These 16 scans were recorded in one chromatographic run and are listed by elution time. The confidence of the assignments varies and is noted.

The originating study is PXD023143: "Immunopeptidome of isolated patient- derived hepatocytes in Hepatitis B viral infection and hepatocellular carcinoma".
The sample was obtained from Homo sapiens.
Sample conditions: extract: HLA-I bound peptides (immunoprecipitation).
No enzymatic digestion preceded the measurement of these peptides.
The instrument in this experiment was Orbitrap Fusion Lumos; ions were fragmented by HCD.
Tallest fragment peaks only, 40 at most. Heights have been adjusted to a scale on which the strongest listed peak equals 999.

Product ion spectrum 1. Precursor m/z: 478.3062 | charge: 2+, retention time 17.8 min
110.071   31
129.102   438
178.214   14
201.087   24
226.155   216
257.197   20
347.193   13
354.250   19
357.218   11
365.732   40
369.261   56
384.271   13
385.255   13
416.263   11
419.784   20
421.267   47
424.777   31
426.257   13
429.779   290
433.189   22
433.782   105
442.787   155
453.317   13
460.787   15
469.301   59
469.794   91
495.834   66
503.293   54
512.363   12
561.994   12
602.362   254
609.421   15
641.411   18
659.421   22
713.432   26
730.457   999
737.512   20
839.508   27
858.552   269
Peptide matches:
1. PKKVRKEA (near certain, 98%)
Monoisotopic mass: 954.5974 Da
Share of listed intensity explained: 76%
Cleavages seen: 7 of 7
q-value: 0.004
Source protein: Dipeptidyl peptidase 9 (DPP9, Q86TI2)
Measured neutral mass: 954.598 Da
Order not fixed by the main ion series: none
Annotation:
| m/z | ion |
|---|---|
| 201.09 | y(2)-H2O |
| 226.16 | b(2) |
| 257.20 | internal KK |
| 347.19 | y(3) |
| 354.25 | b(3) |
| 357.22 | y(6)-NH3^2 |
| 365.73 | y(6)^2 |
| 369.26 | b(6)^2 |
| 384.27 | internal KVR |
| 421.27 | y(7)-NH3^2 |
| 424.78 | b(7)-H2O^2 |
| 429.78 | y(7)^2 |
| 433.78 | b(7)^2 |
| 453.32 | b(4) |
| 469.30 | p-H2O^2 |
| 469.79 | p-NH3^2 |
| 503.29 | y(4) |
| 512.36 | internal KKVR |
| 602.36 | y(5) |
| 609.42 | b(5) |
| 713.43 | y(6)-NH3 |
| 730.46 | y(6) |
| 737.51 | b(6) |
| 858.55 | y(7) |

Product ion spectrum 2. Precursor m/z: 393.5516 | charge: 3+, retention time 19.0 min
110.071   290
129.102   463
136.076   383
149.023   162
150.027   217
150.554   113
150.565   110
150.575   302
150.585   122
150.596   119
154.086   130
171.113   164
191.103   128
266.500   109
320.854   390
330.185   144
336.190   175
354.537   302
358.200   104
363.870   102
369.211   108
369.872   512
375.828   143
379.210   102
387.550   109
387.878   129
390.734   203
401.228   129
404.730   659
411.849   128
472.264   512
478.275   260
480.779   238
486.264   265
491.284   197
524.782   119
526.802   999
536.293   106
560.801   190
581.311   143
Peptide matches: not identified
Measured neutral mass: 1177.633 Da

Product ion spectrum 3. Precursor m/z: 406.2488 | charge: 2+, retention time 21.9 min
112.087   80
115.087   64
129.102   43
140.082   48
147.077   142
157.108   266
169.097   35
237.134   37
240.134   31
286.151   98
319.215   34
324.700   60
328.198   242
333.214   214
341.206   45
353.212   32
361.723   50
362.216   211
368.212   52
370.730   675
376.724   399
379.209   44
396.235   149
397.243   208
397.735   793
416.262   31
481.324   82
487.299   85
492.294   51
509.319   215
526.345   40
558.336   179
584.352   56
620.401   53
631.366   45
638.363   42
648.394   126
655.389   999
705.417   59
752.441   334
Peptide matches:
1. RPAAIRQ (likely, 65%)
2. RPAALRGA (long shot, 20%)
Measured neutral mass: 810.483 Da
Annotation under the best match:
| m/z | ion |
|---|---|
| 112.09 | Imm-R-NH3 |
| 147.08 | y(1) |
| 169.10 | internal PA |
| 237.13 | b(2)-NH3 |
| 240.13 | internal PAA |
| 286.15 | y(2)-NH3 |
| 324.70 | b(6)-NH3^2 |
| 328.20 | y(6)^2 |
| 333.21 | b(6)^2 |
| 379.21 | b(4)-NH3 |
| 396.24 | b(4) |
| 397.24 | p-H2O^2 |
| 397.74 | p-NH3^2 |
| 416.26 | y(3) |
| 481.32 | a(5) |
| 487.30 | y(4) |
| 492.29 | b(5)-NH3 |
| 509.32 | b(5) |
| 558.34 | y(5) |
| 638.36 | y(6)-NH3 |
| 648.39 | b(6)-NH3 |
| 655.39 | y(6) |

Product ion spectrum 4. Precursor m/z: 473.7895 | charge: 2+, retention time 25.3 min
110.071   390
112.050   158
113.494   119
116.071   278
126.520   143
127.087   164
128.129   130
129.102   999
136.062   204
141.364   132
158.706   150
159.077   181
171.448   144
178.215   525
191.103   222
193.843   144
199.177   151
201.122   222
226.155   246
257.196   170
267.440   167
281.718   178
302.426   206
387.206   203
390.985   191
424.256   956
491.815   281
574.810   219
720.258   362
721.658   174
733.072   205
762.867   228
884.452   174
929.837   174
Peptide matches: no reliable match
Measured neutral mass: 945.564 Da

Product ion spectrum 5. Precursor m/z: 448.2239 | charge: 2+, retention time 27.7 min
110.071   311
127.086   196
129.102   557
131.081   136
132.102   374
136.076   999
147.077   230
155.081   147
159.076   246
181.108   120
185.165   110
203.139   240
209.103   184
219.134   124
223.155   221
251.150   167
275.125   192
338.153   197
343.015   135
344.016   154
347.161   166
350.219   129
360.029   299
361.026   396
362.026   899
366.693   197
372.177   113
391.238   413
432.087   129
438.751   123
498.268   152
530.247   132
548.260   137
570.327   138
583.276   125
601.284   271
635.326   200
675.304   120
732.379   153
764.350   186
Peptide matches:
1. YPHHASAI (very likely, 85%)
Monoisotopic mass: 894.4348 Da
Share of listed intensity explained: 40%
Cleavages seen: 5 of 7
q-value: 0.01
Source protein: Sickle tail protein homolog (KIAA1217, Q5T5P2)
Measured neutral mass: 894.433 Da
Order not fixed by the main ion series: H4-S6
Annotation:
| m/z | ion |
|---|---|
| 110.07 | Imm-H |
| 132.10 | y(1) |
| 136.08 | Imm-Y |
| 203.14 | y(2) |
| 338.15 | b(6)-H2O^2 |
| 347.16 | b(6)^2 |
| 366.69 | y(7)^2 |
| 372.18 | internal PHH |
| 498.27 | y(5) |
| 530.25 | internal PHHAS |
| 601.28 | internal PHHASA |
| 635.33 | y(6) |
| 675.30 | b(6)-H2O |
| 732.38 | y(7) |
| 764.35 | b(7) |

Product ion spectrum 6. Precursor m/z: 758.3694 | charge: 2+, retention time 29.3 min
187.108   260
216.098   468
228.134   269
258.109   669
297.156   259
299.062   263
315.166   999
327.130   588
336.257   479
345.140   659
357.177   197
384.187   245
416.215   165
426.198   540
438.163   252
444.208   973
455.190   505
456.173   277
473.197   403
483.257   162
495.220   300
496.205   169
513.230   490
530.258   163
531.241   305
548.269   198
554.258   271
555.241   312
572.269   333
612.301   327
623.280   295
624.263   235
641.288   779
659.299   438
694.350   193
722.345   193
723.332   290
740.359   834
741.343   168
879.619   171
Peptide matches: no peptide assigned
Measured neutral mass: 1514.724 Da

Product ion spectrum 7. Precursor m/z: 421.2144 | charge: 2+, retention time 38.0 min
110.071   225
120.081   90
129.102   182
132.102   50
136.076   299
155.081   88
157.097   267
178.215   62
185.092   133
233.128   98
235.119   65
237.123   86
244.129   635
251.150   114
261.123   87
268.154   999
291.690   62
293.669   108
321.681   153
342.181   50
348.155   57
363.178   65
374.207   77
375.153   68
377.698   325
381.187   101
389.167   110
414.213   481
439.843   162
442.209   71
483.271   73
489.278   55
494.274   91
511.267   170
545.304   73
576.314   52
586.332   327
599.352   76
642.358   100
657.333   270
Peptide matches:
1. SPYLHPGA (very likely, 95%)
Monoisotopic mass: 840.4130 Da
Share of listed intensity explained: 48%
Cleavages seen: 5 of 7
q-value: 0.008
Source protein: Palmitoyltransferase ZDHHC8 (ZDHHC8, Q9ULC8)
Measured neutral mass: 840.414 Da
Order not fixed by the main ion series: P6-A8
Annotation:
| m/z | ion |
|---|---|
| 110.07 | Imm-H |
| 136.08 | Imm-Y |
| 157.10 | a(2) |
| 185.09 | b(2) |
| 244.13 | y(3) |
| 348.16 | b(3) |
| 363.18 | y(4)-H2O |
| 374.21 | internal PYL |
| 377.70 | y(7)^2 |
| 381.19 | y(4) |
| 414.21 | internal YLH |
| 494.27 | y(5) |
| 511.27 | internal PYLH |
| 657.33 | y(6) |

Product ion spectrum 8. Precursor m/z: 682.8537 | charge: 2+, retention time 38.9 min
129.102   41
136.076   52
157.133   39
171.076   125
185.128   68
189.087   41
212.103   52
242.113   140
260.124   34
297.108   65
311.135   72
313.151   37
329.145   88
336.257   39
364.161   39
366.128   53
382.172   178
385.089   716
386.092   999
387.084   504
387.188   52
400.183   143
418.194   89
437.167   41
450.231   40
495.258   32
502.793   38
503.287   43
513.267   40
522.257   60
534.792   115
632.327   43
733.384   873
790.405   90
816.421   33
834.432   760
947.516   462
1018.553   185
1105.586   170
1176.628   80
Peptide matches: unknown
Measured neutral mass: 1363.693 Da

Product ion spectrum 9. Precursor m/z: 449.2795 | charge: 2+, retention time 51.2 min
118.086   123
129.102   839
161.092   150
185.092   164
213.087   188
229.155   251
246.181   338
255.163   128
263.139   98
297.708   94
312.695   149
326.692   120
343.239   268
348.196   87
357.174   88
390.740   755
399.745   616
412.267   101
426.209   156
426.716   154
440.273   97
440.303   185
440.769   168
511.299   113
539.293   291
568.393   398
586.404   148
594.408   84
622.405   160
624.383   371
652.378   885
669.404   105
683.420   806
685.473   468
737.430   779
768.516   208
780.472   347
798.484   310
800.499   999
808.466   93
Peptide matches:
1. PDGRIIKV (very likely, 90%)
Monoisotopic mass: 896.5444 Da
Share of listed intensity explained: 51%
Cleavages seen: 6 of 7
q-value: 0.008
Source protein: Actin-related protein 2 (ACTR2, P61160)
Measured neutral mass: 896.544 Da
Order not fixed by the main ion series: G3-R4
Annotation:
| m/z | ion |
|---|---|
| 118.09 | y(1) |
| 185.09 | a(2) |
| 213.09 | b(2) |
| 229.16 | y(2)-NH3 |
| 246.18 | y(2) |
| 326.69 | b(6)^2 |
| 343.24 | y(6)^2 |
| 390.74 | b(7)^2 |
| 426.21 | b(4) |
| 440.27 | p-H2O^2 |
| 440.77 | p-NH3^2 |
| 511.30 | a(5) |
| 539.29 | b(5) |
| 624.38 | a(6) |
| 652.38 | b(6) |
| 685.47 | y(6) |
| 780.47 | b(7) |
| 800.50 | y(7) |

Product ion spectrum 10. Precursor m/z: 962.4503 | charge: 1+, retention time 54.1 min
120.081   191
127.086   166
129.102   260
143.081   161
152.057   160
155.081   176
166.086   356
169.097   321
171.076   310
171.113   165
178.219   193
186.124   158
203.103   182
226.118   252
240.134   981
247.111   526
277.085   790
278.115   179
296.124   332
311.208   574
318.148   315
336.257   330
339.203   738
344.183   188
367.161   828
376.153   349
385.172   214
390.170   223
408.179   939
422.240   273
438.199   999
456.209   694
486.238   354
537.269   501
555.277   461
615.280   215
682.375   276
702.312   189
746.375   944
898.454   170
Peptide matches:
1. ESPAAVM(+15.99)EL (near certain, 98%)
Monoisotopic mass: 961.4426 Da
Share of listed intensity explained: 61%
Cleavages seen: 5 of 8
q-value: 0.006
Source protein: Fucose mutarotase (FUOM, A2VDF0)
Measured neutral mass: 961.443 Da
Order not fixed by the main ion series: E1-S2, P3-A4, E8-L9
Annotation:
| m/z | ion |
|---|---|
| 240.13 | internal PAA |
| 318.15 | internal AVM(+15.99) |
| 339.20 | internal PAAV |
| 344.18 | y(3)-CH4SO |
| 367.16 | b(4)-H2O |
| 376.15 | internal VM(+15.99)E |
| 385.17 | b(4) |
| 390.17 | y(3)-H2O |
| 408.18 | y(3) |
| 438.20 | b(5)-H2O |
| 456.21 | b(5) |
| 486.24 | internal PAAVM(+15.99) |
| 537.27 | b(6)-H2O |
| 555.28 | b(6) |
| 615.28 | internal PAAVM(+15.99)E |
| 682.38 | y(7)-CH4SO |
| 702.31 | b(7) |
| 746.38 | y(7) |
| 898.45 | p-CH4SO |

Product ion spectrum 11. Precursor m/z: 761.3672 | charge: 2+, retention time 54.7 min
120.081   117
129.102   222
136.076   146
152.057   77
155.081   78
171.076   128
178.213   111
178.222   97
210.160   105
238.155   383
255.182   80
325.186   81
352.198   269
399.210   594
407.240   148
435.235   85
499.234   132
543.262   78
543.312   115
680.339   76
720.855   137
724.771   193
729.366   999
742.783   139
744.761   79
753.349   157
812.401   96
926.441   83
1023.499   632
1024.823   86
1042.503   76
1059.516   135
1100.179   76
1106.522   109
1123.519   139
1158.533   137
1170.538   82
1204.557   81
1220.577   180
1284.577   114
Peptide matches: no peptide assigned
Measured neutral mass: 1520.720 Da

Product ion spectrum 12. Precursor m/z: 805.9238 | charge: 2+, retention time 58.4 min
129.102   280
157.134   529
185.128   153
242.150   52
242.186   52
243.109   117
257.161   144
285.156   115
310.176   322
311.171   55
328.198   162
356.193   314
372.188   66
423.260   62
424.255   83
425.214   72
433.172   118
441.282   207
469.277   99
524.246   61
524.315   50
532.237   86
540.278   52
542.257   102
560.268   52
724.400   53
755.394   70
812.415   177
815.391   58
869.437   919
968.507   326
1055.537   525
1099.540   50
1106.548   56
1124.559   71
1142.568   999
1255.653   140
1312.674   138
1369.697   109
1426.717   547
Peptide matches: no peptide assigned
Measured neutral mass: 1609.833 Da

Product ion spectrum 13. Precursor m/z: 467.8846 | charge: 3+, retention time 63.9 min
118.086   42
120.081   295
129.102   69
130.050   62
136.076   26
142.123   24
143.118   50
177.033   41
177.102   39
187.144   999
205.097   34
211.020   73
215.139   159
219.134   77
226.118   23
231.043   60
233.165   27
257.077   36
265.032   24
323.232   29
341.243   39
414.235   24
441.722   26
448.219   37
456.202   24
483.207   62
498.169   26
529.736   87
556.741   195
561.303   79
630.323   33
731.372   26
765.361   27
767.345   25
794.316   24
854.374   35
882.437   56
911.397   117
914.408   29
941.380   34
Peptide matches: unassigned
Measured neutral mass: 1400.632 Da

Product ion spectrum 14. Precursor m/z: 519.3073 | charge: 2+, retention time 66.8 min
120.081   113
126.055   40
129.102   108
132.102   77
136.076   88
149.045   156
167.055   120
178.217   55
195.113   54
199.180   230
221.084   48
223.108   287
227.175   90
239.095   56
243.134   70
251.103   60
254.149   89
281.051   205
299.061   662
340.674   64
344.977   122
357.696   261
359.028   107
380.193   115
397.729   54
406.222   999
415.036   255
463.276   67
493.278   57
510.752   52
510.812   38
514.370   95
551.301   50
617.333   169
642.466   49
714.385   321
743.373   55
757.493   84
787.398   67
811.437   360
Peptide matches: unknown
Measured neutral mass: 1036.600 Da

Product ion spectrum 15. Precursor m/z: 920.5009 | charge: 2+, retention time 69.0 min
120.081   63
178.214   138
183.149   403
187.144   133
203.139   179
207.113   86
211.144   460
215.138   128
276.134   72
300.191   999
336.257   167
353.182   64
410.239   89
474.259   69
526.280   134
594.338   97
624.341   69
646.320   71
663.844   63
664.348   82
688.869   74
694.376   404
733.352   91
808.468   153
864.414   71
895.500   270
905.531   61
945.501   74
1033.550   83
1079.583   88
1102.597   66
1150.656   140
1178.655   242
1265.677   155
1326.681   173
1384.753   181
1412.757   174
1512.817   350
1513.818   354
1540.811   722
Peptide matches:
1. LTPSRGPVSPSVSFQPLA (near certain, 99%)
Monoisotopic mass: 1838.9890 Da
Share of listed intensity explained: 76%
Cleavages seen: 9 of 17
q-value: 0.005
Source protein: Mitochondrial antiviral-signaling protein (MAVS, Q7Z434)
Measured neutral mass: 1838.987 Da
Order not fixed by the main ion series: L1-T2, P3-V8, P10-S11, L17-A18
Annotation:
| m/z | ion |
|---|---|
| 120.08 | Imm-F |
| 183.15 | internal PL-CO |
| 187.14 | a(2) |
| 203.14 | y(2) |
| 211.14 | internal PL |
| 215.14 | b(2) |
| 276.13 | internal FQ |
| 300.19 | y(3) |
| 410.24 | y(4)-H2O |
| 594.34 | b(6)-H2O |
| 624.34 | b(13)-H2O^2 |
| 646.32 | internal PSVSFQ |
| 808.47 | b(8) |
| 895.50 | b(9) |
| 945.50 | y(9) |
| 1079.58 | b(11) |
| 1150.66 | a(12) |
| 1178.66 | b(12) |
| 1265.68 | b(13) |
| 1384.75 | a(14) |
| 1412.76 | b(14) |
| 1512.82 | a(15) |
| 1513.82 | a(15) iso1 |
| 1540.81 | b(15) |

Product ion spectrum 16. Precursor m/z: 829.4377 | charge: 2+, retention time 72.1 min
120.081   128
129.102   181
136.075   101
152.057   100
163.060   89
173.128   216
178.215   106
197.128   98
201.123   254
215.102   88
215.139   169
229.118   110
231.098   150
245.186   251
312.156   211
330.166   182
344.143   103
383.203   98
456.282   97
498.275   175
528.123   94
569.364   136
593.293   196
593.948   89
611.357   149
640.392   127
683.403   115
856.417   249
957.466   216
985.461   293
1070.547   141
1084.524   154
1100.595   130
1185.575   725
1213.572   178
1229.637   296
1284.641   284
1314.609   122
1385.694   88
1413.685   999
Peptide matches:
1. VTEVEENRIDVEIL (near certain, 99%)
Monoisotopic mass: 1656.8570 Da
Share of listed intensity explained: 62%
Cleavages seen: 9 of 13
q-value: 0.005
Source protein: Desmocollin-1 (DSC1, Q08554)
Measured neutral mass: 1656.861 Da
Order not fixed by the main ion series: V1-T2, E6-R8
Annotation:
| m/z | ion |
|---|---|
| 173.13 | a(2) |
| 201.12 | b(2) |
| 215.10 | internal DV |
| 229.12 | internal EV |
| 231.10 | internal TE |
| 245.19 | y(2) |
| 312.16 | b(3)-H2O |
| 330.17 | b(3) |
| 344.14 | internal DVE |
| 593.29 | b(10)^2 |
| 683.40 | y(6)-H2O |
| 957.47 | b(8) |
| 1070.55 | b(9) |
| 1100.60 | y(9) |
| 1185.58 | b(10) |
| 1229.64 | y(10) |
| 1284.64 | b(11) |
| 1385.69 | a(12) |
| 1413.69 | b(12) |